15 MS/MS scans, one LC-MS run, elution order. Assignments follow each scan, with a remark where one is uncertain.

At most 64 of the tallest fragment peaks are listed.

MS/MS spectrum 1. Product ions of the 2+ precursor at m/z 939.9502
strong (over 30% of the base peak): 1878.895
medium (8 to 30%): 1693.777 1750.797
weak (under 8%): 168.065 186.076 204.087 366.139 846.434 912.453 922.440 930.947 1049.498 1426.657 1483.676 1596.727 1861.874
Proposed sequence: KGPP[Oxidation]GP[Oxidation]P[Oxidation]GSSGP[Oxidation]P[Oxidation]GPAGATGR - 0.20; alternatively KGPP[Oxidation]GP[Oxidation]P[Oxidation]GSSGPP[Oxidation]GP[Oxidation]AGATGR - 0.20
Assignments for the leading candidate: 1878.895 = prec, 1693.777 = y19, 1750.797 = y20, 1596.727 = y18, 1426.657 = y16, 1483.676 = y17, 930.947 = prec-H2O²⁺, 912.453 = y10

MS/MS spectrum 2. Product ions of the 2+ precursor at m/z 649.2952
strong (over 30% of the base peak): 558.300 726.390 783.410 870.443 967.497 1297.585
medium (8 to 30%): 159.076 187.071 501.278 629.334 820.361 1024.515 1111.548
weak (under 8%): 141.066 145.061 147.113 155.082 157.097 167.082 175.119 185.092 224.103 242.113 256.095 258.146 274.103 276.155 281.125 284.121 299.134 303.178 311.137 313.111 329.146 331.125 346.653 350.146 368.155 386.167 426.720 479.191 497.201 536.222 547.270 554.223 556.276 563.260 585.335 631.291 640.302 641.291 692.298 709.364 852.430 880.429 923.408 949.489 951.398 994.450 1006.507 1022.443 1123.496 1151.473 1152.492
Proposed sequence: RDQYEQMAEK - 0.80
Assignments: 1297.585 = prec, 820.361 = b6, 147.113 = y1, 951.398 = b7, 692.298 = b5, 1022.443 = b8, 1151.473 = b9, 258.146 = y2-H2O, 923.408 = a7, 276.155 = y2, 563.260 = b4, 346.653 = b5²⁺

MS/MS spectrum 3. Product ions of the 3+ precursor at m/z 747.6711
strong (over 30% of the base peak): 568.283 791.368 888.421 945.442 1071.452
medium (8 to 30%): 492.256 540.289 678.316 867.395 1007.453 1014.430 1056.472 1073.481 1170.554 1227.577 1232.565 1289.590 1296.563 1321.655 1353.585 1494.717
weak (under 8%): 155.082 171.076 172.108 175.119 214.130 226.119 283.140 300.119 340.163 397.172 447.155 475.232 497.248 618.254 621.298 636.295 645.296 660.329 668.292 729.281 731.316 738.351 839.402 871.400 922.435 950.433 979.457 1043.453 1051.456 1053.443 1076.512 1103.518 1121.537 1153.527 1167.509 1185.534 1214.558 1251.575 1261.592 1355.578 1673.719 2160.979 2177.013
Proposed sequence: RGP[Oxidation]P[Oxidation]GAP[Oxidation]GEM[Oxidation]GPQGPP[Oxidation]GEP[Oxidation]GFR - 0.70
Assignments: 888.421 = y8, 945.442 = y9, 791.368 = y7, 568.283 = b6, 1071.452 = b11, 867.395 = b9, 492.256 = y4, 1014.430 = b10, 1353.585 = b14, 1170.554 = y11, 1007.453 = b11-CH4SO, 1227.577 = y12, 1056.472 = y10-NH3, 678.316 = y6, 1296.563 = b13, 540.289 = a6, 1232.565 = b13-CH4SO, 1289.590 = b14-CH4SO, 226.119 = PQ internal, 1153.527 = y11-NH3, 738.351 = b8, 950.433 = b10-CH4SO, 447.155 = P[Oxidation]GEM[Oxidation] internal, 283.140 = GPQ internal, 1053.443 = b11-H2O, 155.082 = GP internal, 839.402 = a9, 300.119 = P[Oxidation]GE internal, 1673.719 = y16, 1043.453 = a11, 175.119 = y1, 871.400 = y8-NH3, 397.172 = PP[Oxidation]GE internal, 340.163 = GPQG internal, 621.298 = y5, 475.232 = y4-NH3, 497.248 = b5, 668.292 = b14-H2O²⁺, 214.130 = b2, 171.076 = GP[Oxidation] internal

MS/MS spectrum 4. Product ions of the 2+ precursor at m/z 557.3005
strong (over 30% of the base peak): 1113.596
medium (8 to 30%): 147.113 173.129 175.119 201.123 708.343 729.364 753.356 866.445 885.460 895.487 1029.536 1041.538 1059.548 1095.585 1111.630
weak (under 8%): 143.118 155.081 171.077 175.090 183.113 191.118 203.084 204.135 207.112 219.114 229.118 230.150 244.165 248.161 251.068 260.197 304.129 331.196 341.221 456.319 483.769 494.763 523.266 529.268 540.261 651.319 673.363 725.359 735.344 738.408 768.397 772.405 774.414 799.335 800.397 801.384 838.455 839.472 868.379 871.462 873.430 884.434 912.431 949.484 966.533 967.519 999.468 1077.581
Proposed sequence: none found

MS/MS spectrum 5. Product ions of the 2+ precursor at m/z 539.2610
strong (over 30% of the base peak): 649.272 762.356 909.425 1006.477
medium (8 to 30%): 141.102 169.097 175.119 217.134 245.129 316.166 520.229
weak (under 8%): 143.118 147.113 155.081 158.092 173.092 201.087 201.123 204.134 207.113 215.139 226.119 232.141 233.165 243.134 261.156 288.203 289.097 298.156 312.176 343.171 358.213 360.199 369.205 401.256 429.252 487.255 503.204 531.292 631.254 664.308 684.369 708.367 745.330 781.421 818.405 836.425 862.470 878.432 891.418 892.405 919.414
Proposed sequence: APFLEC[Carbamidomethyl]QGR - 0.99
Matched intensity: 89%; Protein: Collagen alpha-4(IV) chain (COL4A4, P53420)
Assignments: 909.425 = y7, 762.356 = y6, 649.272 = y5, 1006.477 = y8, 141.102 = a2, 520.229 = y4, 169.097 = b2, 217.134 = PF-CO internal, 245.129 = PF internal, 316.166 = b3, 175.119 = y1, 358.213 = PFL internal, 360.199 = y3, 892.405 = y7-NH3, 232.141 = y2, 745.330 = y6-NH3, 487.255 = PFLE internal, 158.092 = y1-NH3, 401.256 = a4, 429.252 = b4, 215.139 = LE-CO internal, 503.204 = y4-NH3, 343.171 = y3-NH3, 298.156 = b3-H2O, 243.134 = LE internal, 289.097 = C[Carbamidomethyl]Q internal, 891.418 = y7-H2O

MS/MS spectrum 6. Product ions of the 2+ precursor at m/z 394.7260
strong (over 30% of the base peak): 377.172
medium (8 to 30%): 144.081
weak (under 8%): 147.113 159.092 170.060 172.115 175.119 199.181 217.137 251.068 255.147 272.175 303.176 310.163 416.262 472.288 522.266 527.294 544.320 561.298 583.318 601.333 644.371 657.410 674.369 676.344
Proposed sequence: MLQLAGR - 0.90
Matched intensity: 14%; Protein: Epiplakin (EPPK1, P58107)
Assignments: 544.320 = y5, 217.137 = a2, 416.262 = y4, 175.119 = y1, 657.410 = y6, 527.294 = y5-NH3, 303.176 = y3

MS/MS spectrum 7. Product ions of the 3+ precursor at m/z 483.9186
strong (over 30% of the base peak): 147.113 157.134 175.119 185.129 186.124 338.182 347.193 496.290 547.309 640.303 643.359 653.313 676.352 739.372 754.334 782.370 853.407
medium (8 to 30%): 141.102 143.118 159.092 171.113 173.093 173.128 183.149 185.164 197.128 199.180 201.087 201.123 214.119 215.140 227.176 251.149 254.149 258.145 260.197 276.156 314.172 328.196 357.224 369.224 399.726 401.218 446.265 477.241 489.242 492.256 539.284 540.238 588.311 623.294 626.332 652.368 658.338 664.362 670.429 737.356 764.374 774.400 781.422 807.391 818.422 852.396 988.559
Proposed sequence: KNPK[Formyl]FMETVAEK - 0.65; alternatively K[Formyl]NPKFMETVAEK - 0.25
Protein: Clusterin (CLU, P10909)
Assignments for the leading candidate: 147.113 = y1, 676.352 = y6, 643.359 = b5, 496.290 = b4, 347.193 = y3, 547.309 = y5, 626.332 = b5-NH3, 276.156 = y2, 401.218 = PK[Formyl]F internal, 658.338 = y6-H2O, 807.391 = y7, 258.145 = y2-H2O, 774.400 = b6, 446.265 = y4

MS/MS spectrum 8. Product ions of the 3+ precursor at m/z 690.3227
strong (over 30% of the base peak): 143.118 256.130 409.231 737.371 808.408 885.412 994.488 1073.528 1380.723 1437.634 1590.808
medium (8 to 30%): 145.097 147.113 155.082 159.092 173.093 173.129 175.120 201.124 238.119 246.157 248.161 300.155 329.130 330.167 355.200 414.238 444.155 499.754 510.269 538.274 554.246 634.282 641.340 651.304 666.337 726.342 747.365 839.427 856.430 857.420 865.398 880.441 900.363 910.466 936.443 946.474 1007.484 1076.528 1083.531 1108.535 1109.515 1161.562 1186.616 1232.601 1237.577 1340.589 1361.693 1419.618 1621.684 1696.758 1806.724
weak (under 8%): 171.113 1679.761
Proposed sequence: ATTVTGTPCQDWAAQEPHR - 0.99
Matched intensity: 48%; Protein: Plasminogen (PLG, P00747)
Assignments: 1437.634 = y12, 808.408 = y7, 737.371 = y6, 409.231 = y3, 256.130 = b3-H2O, 994.488 = y8, 173.129 = TV-CO internal, 1109.515 = y9, 175.120 = y1, 666.337 = y5, 159.092 = imm(W), 444.155 = PCQD internal, 201.124 = TV internal, 538.274 = y4, 1340.589 = y11, 1696.758 = y15, 355.200 = b4-H2O, 155.082 = b2-H2O, 145.097 = a2, 1237.577 = y10, 173.093 = b2, 329.130 = PCQ internal, 1419.618 = y12-H2O

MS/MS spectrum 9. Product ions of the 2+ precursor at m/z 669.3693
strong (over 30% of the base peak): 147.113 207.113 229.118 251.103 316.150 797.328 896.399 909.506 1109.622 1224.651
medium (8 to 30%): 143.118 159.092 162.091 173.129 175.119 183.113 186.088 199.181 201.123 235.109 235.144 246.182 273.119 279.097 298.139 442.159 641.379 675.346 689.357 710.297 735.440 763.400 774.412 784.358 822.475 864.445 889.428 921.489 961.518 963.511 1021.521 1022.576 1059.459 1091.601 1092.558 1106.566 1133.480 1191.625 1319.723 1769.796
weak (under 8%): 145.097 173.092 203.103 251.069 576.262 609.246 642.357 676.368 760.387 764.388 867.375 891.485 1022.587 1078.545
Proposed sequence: IDSLSSFK[Methyl]EAVK - 0.75; alternatively IDSLSSFKE[Methyl]AVK - 0.10
Protein: Collagen alpha-2(VI) chain (COL6A2, P12110)
Assignments for the leading candidate: 909.506 = y8, 1109.622 = y10, 1224.651 = y11, 147.113 = y1, 229.118 = b2, 316.150 = b3, 207.113 = SF-CO internal, 1092.558 = b10, 201.123 = a2, 822.475 = y7, 298.139 = b3-H2O, 235.109 = SF internal, 735.440 = y6, 246.182 = y2, 1021.521 = b9, 1191.625 = b11, 1091.601 = y10-H2O, 891.485 = y8-H2O, 1022.587 = y9

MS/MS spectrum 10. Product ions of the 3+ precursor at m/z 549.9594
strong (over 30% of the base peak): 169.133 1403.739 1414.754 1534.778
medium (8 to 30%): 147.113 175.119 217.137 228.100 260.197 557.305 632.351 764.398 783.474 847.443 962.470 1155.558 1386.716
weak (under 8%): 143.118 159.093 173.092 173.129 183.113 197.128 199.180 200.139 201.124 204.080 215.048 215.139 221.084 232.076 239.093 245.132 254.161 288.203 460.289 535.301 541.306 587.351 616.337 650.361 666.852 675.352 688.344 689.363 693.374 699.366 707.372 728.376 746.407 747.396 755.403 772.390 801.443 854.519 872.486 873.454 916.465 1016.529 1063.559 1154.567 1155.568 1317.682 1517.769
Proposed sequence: LMATLRN[Deamidated]TNPNFVR - 0.98
Matched intensity: 48%
Assignments: 1403.739 = y12, 1534.778 = y13, 217.137 = a2, 847.443 = y7, 175.119 = y1, 632.351 = y5, 1386.716 = y12-NH3, 962.470 = y8, 245.132 = b2, 666.852 = y11²⁺, 197.128 = TL-H2O internal, 1517.769 = y13-NH3, 535.301 = y4, 693.374 = y12-H2O²⁺, 215.139 = TL internal, 616.337 = y10²⁺, 728.376 = b13-H2O²⁺, 1016.529 = b9, 173.092 = AT internal

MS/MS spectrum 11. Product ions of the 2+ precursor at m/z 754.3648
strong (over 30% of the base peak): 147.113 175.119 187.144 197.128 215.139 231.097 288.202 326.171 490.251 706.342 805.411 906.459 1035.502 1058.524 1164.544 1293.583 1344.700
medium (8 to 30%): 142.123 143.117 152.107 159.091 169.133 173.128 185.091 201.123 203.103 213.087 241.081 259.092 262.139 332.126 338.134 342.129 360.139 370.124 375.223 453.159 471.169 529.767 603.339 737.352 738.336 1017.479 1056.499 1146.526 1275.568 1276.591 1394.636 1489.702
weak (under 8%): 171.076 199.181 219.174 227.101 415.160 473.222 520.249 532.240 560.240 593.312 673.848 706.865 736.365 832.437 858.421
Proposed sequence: LTEEETVCLDLDK - 0.99
Matched intensity: 66%; Protein: Desmoplakin (DSP, P15924)
Assignments: 706.342 = y6, 906.459 = y8, 1164.544 = y10, 1035.502 = y9, 1293.583 = y11, 197.128 = b2-H2O, 187.144 = a2, 805.411 = y7, 215.139 = b2, 231.097 = TE internal, 490.251 = y4, 326.171 = b3-H2O, 147.113 = y1, 262.139 = y2, 375.223 = y3, 1394.636 = y12, 259.092 = EE internal, 203.103 = TE-CO internal, 213.087 = TE-H2O internal, 1146.526 = y10-H2O, 360.139 = TEE internal, 241.081 = EE-H2O internal, 603.339 = y5, 201.123 = TV internal, 1275.568 = y11-H2O, 342.129 = TEE-H2O internal, 173.128 = TV-CO internal, 332.126 = CLD internal, 473.222 = b4

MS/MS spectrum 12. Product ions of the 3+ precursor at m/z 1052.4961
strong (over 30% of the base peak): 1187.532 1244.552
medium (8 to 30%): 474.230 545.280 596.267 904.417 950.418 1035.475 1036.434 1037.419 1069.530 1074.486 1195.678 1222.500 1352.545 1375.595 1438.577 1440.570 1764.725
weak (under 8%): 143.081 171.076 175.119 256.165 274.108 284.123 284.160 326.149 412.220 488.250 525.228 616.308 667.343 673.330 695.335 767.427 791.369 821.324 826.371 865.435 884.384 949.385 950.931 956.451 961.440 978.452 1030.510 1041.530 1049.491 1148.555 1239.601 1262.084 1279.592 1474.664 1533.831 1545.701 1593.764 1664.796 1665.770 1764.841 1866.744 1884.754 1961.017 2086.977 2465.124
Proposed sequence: GPEGAQGPRGEPGTPGSPGPAGASGN[Deamidated]PGTDGIPGAK as its M+2 isotope - 0.25; alternatively GPEGAQGPRGEPGTPGSPGPAGASGNPGTDGIPGAK as its M+3 isotope - 0.15; alternatively GPEGAQ[Deamidated]GPRGEPGTPGSPGPAGASGNPGTDGIPGAK as its M+2 isotope - 0.15
Assignments for the leading candidate: 1035.475 = b24²⁺, 284.123 = b3, 956.451 = b22²⁺

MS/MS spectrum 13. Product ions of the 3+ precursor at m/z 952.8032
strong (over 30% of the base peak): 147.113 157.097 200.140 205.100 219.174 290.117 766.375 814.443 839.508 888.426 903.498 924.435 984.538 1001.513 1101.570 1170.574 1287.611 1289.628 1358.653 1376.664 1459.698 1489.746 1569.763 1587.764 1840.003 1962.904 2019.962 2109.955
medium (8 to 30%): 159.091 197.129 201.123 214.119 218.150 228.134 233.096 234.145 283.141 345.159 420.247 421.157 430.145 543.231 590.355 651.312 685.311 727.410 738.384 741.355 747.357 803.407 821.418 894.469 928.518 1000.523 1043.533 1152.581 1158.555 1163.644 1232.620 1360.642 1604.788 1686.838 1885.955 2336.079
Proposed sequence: unidentified

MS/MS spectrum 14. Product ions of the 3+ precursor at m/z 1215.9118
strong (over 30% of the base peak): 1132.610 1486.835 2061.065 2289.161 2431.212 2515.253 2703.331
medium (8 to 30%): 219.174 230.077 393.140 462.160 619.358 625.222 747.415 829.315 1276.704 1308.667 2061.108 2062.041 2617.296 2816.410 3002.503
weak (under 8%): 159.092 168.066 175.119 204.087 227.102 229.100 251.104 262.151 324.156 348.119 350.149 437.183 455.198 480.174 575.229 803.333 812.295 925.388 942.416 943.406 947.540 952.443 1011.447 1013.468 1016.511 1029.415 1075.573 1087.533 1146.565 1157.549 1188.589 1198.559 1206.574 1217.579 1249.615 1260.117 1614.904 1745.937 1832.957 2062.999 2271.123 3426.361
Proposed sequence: NDYSYWLSTPEPMPMSMQP[Oxidation]LKGQSIQPFISR as its M+1 isotope - 0.99
Matched intensity: 70%; Protein: Collagen alpha-5(IV) chain (COL4A5, P29400)
Assignments: 2515.253 = y22, 2289.161 = y20, 1486.835 = y13, 2061.065 = y18, 2703.331 = y24, 1132.610 = y10, 2816.410 = y25, 619.358 = y5, 462.160 = b4-H2O, 3002.503 = y26, 829.315 = b6, 625.222 = b5-H2O, 747.415 = y6, 393.140 = b3, 230.077 = b2, 1308.667 = y23²⁺, 1832.957 = y16, 159.092 = imm(W), 480.174 = b4, 175.119 = y1, 947.540 = y8, 455.198 = PEPM internal, 227.102 = PE internal, 575.229 = PMSMQ internal, 812.295 = b6-NH3, 2271.123 = y20-H2O, 262.151 = y2, 1614.904 = y14, 1249.615 = y22-NH3²⁺, 437.183 = SYW internal, 251.104 = YS internal, 229.100 = PM internal, 350.149 = YW internal, 1745.937 = y15, 324.156 = PEP internal

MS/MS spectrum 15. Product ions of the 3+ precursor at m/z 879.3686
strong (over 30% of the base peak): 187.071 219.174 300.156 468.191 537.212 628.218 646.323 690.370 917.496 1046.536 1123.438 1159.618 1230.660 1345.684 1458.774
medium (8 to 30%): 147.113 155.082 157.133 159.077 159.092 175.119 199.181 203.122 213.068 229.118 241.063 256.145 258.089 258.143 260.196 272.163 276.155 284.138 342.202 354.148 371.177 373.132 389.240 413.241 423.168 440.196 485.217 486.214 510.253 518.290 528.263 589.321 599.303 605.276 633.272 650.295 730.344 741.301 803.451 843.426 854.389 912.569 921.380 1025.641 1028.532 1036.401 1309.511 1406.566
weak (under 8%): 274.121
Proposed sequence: C[Carbamidomethyl]PIN[Ammonia-loss]C[Carbamidomethyl]LLGDFGPWSDC[Carbamidomethyl]DPC[Carbamidomethyl]IEK - 0.75
Assignments: 646.323 = y5, 628.218 = b5, 1123.438 = y9, 468.191 = b4, 1406.566 = y11, 1036.401 = y8, 147.113 = y1, 159.092 = imm(W), 389.240 = y3, 921.380 = y7, 1309.511 = y10, 258.089 = b2, 276.155 = y2, 440.196 = a4, 371.177 = b3, 741.301 = b6, 258.143 = y2-H2O, 854.389 = b7

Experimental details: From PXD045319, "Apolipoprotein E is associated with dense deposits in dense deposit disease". Sample organism: Homo sapiens. The sample: material: laser-microdissected glomeruli (FFPE kidney biopsy); clinical group: dense deposit disease. Proteins were subjected to digestion with trypsin.